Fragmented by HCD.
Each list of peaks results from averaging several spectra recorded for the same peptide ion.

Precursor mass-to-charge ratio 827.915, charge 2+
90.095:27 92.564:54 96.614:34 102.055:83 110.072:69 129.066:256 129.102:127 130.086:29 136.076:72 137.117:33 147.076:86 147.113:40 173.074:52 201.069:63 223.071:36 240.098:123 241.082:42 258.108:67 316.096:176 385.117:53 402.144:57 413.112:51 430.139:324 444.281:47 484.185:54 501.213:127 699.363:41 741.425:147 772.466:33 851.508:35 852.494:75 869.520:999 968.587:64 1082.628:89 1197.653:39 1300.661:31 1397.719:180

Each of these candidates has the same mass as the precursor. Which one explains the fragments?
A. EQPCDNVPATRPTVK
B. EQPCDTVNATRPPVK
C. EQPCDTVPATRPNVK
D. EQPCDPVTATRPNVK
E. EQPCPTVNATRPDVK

A, namely EQPCDNVPATRPTVK. Matched b and y ions per candidate: 11 for A, 7 for B, 7 for C, 7 for D and 6 for E.

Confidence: 0.99
Peak identities: 102.055 a1, 129.102 y1-18, 130.086 y1-17, 147.113 y1, 173.074 internal PC-28, 201.069 internal PC, 240.098 b2-18, 241.082 b2-17, 258.108 b2, 316.096 internal PCD, 430.139 internal PCDN, 444.281 y4, 699.363 y13(2+), 772.466 y7, 851.508 y8-18, 852.494 y8-17, 869.520 y8, 968.587 y9, 1082.628 y10, 1197.653 y11, 1300.661 y12, 1397.719 y13